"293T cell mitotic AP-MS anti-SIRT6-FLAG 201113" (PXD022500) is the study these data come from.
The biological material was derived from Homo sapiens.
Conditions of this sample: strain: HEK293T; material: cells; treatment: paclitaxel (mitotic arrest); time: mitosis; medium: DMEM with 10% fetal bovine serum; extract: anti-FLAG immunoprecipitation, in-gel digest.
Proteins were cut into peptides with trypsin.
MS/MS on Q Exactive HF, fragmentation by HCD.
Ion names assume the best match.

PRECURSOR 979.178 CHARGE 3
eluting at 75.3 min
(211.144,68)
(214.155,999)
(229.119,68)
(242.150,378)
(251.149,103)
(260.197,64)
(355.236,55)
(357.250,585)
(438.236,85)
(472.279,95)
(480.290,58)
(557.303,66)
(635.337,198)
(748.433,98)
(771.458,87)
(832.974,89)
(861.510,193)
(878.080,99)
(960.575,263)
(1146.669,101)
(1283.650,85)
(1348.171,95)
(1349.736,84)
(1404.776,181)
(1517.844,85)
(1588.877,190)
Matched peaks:
y2 +IK 260.197
y3 +P 357.250
y4 +D 472.279
y5 +Y 635.337
y6 +I 748.433
y7 +L 861.510
y8 +V 960.575
y10 +SV 1146.669
y12 +EE 1404.776
y13 +I 1517.844
y14 +A 1588.877
b2 +[Carbamidomethyl]-AL 242.150
b3 +L 355.236
b5 +DS 557.303
a2 214.155
internal PI 211.144
internal LD 229.119
Suggested sequence: [Carbamidomethyl]-ALLDSQFSYQHAIEESVVLIYDPIK
Est. probability: 70%
Observed mass: 2934.512 Da